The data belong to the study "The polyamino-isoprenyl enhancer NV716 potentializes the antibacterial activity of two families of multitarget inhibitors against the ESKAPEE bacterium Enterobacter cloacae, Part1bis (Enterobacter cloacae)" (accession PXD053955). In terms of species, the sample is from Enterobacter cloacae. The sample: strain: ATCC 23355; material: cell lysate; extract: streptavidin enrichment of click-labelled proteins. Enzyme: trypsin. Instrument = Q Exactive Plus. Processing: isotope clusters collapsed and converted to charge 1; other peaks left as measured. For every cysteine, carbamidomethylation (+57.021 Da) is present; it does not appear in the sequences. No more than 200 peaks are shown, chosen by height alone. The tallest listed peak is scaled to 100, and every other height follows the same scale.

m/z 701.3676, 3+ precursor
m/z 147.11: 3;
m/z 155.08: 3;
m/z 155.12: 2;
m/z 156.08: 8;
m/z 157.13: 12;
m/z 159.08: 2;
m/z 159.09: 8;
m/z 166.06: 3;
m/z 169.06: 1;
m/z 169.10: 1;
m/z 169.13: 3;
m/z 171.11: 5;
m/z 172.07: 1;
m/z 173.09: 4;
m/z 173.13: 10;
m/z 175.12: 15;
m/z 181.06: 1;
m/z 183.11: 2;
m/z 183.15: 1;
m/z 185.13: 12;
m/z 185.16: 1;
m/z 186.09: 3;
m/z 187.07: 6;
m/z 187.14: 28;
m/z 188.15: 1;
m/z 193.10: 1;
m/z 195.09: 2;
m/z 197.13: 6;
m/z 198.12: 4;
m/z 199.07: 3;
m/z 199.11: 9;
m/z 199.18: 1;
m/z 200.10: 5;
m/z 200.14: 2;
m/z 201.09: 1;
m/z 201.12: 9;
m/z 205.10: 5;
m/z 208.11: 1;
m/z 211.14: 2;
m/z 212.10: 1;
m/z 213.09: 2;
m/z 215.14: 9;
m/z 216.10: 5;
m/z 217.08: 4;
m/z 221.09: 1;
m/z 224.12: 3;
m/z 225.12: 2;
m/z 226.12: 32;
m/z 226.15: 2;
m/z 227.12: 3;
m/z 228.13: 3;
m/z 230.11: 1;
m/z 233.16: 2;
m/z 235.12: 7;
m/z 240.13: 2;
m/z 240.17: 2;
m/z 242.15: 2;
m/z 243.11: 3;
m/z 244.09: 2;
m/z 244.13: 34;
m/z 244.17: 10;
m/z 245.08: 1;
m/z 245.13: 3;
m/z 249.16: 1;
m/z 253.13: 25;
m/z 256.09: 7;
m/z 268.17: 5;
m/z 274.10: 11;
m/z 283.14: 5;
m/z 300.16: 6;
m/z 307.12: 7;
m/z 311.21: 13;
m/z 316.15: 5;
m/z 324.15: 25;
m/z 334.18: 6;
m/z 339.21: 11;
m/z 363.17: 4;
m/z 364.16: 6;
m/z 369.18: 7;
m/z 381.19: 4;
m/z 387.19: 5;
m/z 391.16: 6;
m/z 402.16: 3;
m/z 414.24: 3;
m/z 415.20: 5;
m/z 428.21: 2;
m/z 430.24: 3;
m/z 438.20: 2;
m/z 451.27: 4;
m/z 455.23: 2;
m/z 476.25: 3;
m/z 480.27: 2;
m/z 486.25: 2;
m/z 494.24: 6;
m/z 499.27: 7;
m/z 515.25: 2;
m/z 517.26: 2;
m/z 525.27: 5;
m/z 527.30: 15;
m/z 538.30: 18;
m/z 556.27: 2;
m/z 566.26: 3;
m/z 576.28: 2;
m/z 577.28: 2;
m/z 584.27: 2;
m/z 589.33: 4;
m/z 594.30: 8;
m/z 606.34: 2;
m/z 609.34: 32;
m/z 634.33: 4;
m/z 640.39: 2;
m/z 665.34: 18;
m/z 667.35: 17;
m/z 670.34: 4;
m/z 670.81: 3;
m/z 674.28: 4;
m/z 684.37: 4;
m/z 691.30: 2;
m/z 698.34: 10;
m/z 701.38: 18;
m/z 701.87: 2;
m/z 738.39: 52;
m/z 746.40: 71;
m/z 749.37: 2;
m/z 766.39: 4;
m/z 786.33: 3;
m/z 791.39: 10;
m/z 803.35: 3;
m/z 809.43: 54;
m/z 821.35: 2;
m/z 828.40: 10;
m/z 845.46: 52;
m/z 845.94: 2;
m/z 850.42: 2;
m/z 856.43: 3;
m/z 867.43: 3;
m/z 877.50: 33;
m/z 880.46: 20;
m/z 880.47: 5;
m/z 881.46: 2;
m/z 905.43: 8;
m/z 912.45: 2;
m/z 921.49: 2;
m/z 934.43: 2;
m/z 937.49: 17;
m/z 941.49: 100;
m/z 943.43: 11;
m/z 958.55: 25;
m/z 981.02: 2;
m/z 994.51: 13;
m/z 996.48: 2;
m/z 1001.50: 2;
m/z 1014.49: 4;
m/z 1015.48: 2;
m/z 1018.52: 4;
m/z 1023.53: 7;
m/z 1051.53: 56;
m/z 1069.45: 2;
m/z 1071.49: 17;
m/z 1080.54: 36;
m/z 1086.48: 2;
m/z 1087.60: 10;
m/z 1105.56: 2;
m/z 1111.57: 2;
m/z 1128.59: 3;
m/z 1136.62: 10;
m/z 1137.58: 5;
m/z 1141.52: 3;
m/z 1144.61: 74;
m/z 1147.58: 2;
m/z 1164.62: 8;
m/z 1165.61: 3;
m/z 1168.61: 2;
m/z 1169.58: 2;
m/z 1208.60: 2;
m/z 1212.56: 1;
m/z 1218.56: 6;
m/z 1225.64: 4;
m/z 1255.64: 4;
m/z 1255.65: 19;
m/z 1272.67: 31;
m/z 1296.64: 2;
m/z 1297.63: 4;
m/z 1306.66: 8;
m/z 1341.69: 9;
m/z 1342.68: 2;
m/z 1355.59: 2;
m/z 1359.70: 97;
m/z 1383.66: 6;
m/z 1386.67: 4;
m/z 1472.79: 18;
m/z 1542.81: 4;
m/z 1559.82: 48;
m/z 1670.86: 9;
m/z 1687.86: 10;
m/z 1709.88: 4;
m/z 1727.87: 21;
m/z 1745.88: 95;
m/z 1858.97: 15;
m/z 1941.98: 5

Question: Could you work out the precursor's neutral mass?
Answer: Mass (neutral) 2101.081 Da, computed as (m/z − 1.00728) × 3.

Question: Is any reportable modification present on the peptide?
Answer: None.

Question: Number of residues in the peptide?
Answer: Peptide length = 20 residues.

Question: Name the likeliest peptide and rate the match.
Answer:
1. AATLGESLSQGEIVHASYLR 0.99

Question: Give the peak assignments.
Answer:
| m/z | ion |
|---|---|
| 155.08 | internal AT-H2O |
| 159.08 | internal AS |
| 169.06 | internal GE-H2O |
| 171.11 | internal LG |
| 173.09 | internal AT |
| 173.13 | internal SL-CO |
| 175.12 | y(1)+ |
| 183.11 | internal SL-H2O |
| 186.09 | internal QG |
| 187.07 | internal GE |
| 187.14 | internal TL-CO |
| 188.15 | internal TL-CO isotope |
| 197.13 | internal TL-H2O |
| 199.07 | internal ES-H2O |
| 201.12 | internal SL |
| 215.14 | internal TL |
| 216.10 | internal SQ |
| 217.08 | internal ES |
| 226.12 | b(3)-H2O+ |
| 227.12 | b(3)-H2O+ isotope |
| 244.13 | b(3)+ |
| 245.13 | b(3)+ isotope |
| 256.09 | internal GES-H2O |
| 274.10 | internal GES |
| 300.16 | internal LGE |
| 339.21 | b(4)-H2O+ |
| 402.16 | internal SQGE |
| 414.24 | b(5)+ |
| 428.21 | internal QGEI |
| 451.27 | y(3)+ |
| 525.27 | b(6)-H2O+ |
| 538.30 | y(4)+ |
| 609.34 | y(5)+ |
| 746.40 | y(6)+ |
| 845.46 | y(7)+ |
| 958.55 | y(8)+ |
| 1144.61 | y(10)+ |
| 1255.64 | y(11)-NH3+ |
| 1272.67 | y(11)+ |
| 1341.69 | y(12)-H2O+ |
| 1359.70 | y(12)+ |
| 1472.79 | y(13)+ |
| 1542.81 | y(14)-NH3+ |
| 1559.82 | y(14)+ |
| 1670.86 | y(15)-H2O+ |
| 1727.87 | y(16)-H2O+ |
| 1745.88 | y(16)+ |
| 1858.97 | y(17)+ |

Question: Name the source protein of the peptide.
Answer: DUF1795 domain-containing protein (HWQ14_21730, A0A7H8UJS7), residues 77 to 96.

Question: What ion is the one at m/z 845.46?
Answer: m/z: 845.46 | Ion: y(7)+ | Description: the last 7 residues (VHASYLR), charge 1+